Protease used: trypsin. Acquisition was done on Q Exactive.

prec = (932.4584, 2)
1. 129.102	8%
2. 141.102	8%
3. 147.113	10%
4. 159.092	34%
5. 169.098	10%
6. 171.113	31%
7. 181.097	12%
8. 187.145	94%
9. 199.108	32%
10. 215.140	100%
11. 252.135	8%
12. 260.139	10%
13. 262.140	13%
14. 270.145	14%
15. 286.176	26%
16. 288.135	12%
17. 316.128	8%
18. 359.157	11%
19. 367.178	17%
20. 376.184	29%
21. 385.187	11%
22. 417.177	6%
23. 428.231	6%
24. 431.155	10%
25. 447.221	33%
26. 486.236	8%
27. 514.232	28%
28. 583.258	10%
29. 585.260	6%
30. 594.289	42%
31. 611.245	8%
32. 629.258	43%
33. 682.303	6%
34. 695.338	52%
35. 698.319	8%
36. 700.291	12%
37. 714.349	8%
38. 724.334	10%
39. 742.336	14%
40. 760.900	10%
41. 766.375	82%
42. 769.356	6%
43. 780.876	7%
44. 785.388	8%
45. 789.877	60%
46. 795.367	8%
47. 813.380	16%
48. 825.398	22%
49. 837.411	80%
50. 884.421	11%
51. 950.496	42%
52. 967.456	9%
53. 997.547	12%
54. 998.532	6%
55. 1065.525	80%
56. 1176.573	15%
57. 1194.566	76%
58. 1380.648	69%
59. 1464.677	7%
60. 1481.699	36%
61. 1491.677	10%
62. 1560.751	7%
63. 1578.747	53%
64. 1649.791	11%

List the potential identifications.
TLAPTWEDLAATFANDK, probability 0.99

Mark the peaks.
129.102 [y1-H2O]; 141.102 [internal-AP-CO]; 147.113 [y1]; 159.092 [W immonium]; 169.098 [internal-AP]; 171.113 [internal-PT-CO]; 181.097 [internal-PT-H2O]; 187.145 [a2]; 199.108 [internal-PT]; 215.140 [b2]; 252.135 [internal-APT-H2O]; 260.139 [internal-TW-CO]; 262.140 [y2]; 270.145 [internal-APT]; 286.176 [b3]; 288.135 [internal-TW]; 316.128 [internal-WE]; 359.157 [y3-NH3]; 367.178 [internal-PTW-H2O]; 376.184 [y3]; 385.187 [internal-PTW]; 417.177 [internal-TWE]; 431.155 [internal-WED]; 447.221 [y4]; 514.232 [internal-PTWE]; 594.289 [y5]; 629.258 [internal-PTWED]; 695.338 [y6]; 766.375 [y7]; 780.876 [y14-H2O++]; 789.877 [y14++]; 825.398 [y15++]; 837.411 [y8]; 950.496 [y9]; 1065.525 [y10]; 1194.566 [y11]; 1380.648 [y12]; 1464.677 [y13-NH3]; 1481.699 [y13]; 1578.747 [y14]; 1649.791 [y15]

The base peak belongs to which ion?
The ion b2 accounts for m/z 215.140: the first 2 residues (TL), charge 1+.

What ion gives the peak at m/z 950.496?
m/z 950.496 is due to y9, that is, the last 9 residues (LAATFANDK), charge 1+.